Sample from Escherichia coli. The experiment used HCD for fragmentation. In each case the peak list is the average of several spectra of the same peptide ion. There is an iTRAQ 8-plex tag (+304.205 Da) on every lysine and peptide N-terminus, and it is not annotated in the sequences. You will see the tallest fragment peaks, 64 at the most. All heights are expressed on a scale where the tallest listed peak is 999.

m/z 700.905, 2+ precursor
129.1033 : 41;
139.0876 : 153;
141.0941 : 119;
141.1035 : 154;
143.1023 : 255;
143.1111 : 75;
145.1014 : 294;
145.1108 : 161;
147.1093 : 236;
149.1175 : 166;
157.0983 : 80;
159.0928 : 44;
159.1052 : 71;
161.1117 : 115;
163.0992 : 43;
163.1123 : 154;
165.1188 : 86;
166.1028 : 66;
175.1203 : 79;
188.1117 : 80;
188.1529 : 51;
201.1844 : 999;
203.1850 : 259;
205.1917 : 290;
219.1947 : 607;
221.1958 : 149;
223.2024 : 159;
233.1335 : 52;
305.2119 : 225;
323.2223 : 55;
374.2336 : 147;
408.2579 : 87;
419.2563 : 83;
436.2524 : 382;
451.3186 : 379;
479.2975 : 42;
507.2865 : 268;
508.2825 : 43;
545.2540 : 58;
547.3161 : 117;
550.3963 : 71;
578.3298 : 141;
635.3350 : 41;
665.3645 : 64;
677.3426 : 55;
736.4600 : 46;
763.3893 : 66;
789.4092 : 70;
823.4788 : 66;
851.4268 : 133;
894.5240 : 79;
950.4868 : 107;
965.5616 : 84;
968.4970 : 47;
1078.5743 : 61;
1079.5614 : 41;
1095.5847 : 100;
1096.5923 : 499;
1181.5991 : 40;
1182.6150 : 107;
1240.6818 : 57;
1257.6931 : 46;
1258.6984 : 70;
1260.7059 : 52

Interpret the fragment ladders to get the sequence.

The precursor has m/z 700.905 and charge 2+, which gives a neutral mass of 1399.795 Da.

The y series goes from the C-terminus, and its starting value is water plus a proton (19.018):
y1 451.3186: +432.3008 = K(+304.21)
y2 550.3963: +99.0777 = V
y? 736.4600: +186.0637 = possibly W, or A + D, or E + G
y? 823.4788: +87.0188 = S
y? 894.5240: +71.0452 = A
y? 965.5616: +71.0376 = A
Remainder from the last y ion to MH+: 435.24 = M with the terminal +304.21

Take a proton (1.007) as the start and read the b series from the N-terminus:
b1 436.2524: +435.2451 = M with the terminal +304.21
b2 507.2865: +71.0341 = A
b3 578.3298: +71.0433 = A
b4 665.3645: +87.0347 = S
b? 851.4268: +186.0623 = possibly W, or A + D, or E + G
b? 950.4868: +99.0600 = V
The gap from the last b ion to the whole peptide (MH+, less water) is 432.31, which corresponds to K(+304.21)

Reading, N- to C-terminus: MAAS[186.0623 Da]VK (unresolved stretches are given as masses).

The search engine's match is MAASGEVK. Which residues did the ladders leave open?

186.0623 Da is GE, whose residues add up to 186.064.
Whole peptide: calculated 1399.795 Da, measured 1399.795.

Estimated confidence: high
Annotation: cleaved tag at 305.21; a1 at 408.26; b1 at 436.25; y1 at 451.32; a2 at 479.30; b2 at 507.29; b2 iso1 at 508.28; y2 at 550.40; b3 at 578.33; b4 at 665.36; y4 at 736.46; y5 at 823.48; b6 at 851.43; y6 at 894.52; b7 at 950.49; y7 at 965.56